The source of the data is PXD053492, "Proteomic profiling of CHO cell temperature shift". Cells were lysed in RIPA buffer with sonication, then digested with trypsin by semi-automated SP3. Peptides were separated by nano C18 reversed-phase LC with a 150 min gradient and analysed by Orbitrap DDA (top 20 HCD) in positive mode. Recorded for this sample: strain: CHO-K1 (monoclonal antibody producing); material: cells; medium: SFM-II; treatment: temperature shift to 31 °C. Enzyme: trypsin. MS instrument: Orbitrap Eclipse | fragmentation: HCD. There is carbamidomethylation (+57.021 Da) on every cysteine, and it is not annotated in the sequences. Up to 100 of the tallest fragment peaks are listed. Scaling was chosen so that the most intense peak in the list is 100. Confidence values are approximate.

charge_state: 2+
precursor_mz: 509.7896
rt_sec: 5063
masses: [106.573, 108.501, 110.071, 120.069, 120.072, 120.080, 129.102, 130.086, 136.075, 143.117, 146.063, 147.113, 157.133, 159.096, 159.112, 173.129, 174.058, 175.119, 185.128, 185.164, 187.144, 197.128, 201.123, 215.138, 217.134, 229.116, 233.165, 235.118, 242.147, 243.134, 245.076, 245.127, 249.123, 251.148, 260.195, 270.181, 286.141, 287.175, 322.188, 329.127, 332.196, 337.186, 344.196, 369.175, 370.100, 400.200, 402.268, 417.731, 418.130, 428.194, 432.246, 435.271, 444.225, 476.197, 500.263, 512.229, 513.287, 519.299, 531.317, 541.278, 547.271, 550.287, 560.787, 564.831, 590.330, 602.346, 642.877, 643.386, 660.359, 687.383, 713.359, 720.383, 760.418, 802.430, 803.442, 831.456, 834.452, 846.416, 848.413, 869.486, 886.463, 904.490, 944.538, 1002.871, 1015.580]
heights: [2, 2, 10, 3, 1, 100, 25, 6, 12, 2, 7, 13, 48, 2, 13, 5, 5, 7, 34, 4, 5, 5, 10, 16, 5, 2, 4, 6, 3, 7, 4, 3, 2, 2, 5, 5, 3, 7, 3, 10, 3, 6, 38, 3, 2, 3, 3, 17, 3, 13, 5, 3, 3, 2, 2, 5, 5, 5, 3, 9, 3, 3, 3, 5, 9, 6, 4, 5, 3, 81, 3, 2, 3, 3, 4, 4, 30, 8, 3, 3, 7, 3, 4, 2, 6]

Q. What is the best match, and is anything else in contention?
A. ALFPACVLK, 0.99

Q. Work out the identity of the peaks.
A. 120.08 immonium F, 687.38 y6, 157.13 a2, 344.20 y6++, 185.13 b2, 834.45 y7, 129.10 y1-H2O, 417.73 y7++, 147.11 y1, 428.19 internal-PACV, 329.13 internal-PAC, 541.28 internal-PACVL, 590.33 y5, 130.09 y1-NH3, 260.20 y2, 217.13 internal-FP-CO, 519.30 y4, 332.20 b3, 444.23 internal-ACVL, 245.13 internal-FP, 476.20 internal-FPAC

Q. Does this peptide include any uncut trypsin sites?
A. Zero.

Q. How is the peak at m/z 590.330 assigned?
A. The ion y5 gives the peak at m/z 590.330; it corresponds to the last 5 residues (ACVLK), charge 1+.